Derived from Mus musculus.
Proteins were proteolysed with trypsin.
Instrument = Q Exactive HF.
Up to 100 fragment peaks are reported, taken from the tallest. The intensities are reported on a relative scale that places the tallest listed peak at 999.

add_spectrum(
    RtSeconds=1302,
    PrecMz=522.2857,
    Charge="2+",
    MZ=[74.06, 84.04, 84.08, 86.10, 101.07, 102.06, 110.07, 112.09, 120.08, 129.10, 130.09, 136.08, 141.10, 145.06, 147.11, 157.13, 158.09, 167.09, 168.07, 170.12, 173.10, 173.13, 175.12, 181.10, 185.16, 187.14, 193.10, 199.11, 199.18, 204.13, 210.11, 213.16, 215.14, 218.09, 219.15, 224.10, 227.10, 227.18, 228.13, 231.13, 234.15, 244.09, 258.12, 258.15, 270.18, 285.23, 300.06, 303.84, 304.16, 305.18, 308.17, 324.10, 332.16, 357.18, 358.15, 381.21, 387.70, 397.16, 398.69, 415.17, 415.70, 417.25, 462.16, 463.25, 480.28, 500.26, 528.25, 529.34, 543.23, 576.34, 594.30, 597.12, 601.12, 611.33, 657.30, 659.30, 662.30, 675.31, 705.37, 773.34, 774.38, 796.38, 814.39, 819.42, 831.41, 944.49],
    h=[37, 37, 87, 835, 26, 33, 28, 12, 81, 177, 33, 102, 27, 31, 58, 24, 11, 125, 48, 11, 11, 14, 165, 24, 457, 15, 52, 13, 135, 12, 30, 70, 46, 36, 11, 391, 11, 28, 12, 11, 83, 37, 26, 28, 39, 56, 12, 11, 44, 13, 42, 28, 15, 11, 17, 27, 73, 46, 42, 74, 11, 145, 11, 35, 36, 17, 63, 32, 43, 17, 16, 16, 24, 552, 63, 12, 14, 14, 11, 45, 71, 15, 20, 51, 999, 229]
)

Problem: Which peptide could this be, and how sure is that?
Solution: VIGYH[+57.0215]LER
Probability correct: 0.90
Runners-up: nothing close

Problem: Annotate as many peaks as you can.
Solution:
ion	m/z
y1	175.12
y2	304.16
y3	417.25
y4	611.33
y5^2	387.70
y6	831.41
y7	944.49
b2	213.16
b3	270.18
y1-NH3	158.09
y4-NH3	594.30
y6-NH3	814.39
a2	185.16
H[+57.0215]L internal	308.17
YH[+57.0215] internal	358.15
immonium E-H2O	84.04
immonium L/I	86.10
immonium E	102.06
immonium H	110.07
immonium R-NH3	112.09
immonium Y	136.08

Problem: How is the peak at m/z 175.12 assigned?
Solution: At m/z 175.12 the ion is y1, which denotes the last residue (R), charge 1+.

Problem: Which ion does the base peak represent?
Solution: The peak at m/z 831.41 is assigned to y6, which represents the last 6 residues (GYHLER), charge 1+.

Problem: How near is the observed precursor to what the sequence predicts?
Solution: Taking 522.2853 as the calculated m/z, the error equals +0.8 ppm.

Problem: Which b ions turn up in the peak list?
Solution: b2 and b3.